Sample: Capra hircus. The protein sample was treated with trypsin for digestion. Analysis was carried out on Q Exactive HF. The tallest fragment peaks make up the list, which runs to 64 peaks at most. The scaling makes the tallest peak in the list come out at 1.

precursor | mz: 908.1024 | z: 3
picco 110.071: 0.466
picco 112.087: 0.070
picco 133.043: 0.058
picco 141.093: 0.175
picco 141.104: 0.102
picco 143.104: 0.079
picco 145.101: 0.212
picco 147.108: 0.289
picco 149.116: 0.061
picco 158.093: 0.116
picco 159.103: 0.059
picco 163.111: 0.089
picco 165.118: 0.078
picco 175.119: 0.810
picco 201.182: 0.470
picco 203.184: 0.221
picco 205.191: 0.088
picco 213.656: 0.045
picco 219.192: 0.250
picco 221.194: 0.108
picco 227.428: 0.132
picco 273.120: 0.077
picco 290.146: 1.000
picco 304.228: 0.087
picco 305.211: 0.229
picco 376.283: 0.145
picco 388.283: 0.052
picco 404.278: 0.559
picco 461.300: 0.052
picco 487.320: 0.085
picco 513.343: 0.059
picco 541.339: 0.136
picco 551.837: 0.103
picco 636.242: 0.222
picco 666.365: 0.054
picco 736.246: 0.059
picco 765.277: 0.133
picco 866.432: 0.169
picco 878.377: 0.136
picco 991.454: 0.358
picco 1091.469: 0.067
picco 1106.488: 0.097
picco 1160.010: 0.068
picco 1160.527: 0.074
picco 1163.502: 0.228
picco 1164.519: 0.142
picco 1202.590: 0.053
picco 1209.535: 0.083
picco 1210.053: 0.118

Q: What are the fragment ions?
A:
  110.071 immonium H
  112.087 immonium R-NH3
  133.043 immonium C(cam)
  158.093 y1-NH3
  175.119 y1
  273.120 y2-NH3
  290.146 y2
  305.211 tag ion
  376.283 a1
  404.278 b1
  487.320 b3²⁺
  513.343 a2
  541.339 b2
  551.837 b4²⁺
  636.242 y5
  765.277 y6
  866.432 b9²⁺
  878.377 y7
  991.454 y8
  1091.469 y15²⁺
  1106.488 y9
  1160.010 y16²⁺
  1163.502 y10

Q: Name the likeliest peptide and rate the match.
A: [+304.2054]-VHK[+304.2054]EC[+57.0215]C[+57.0215]HGDLLEC[+57.0215]ADDR, firm, 99%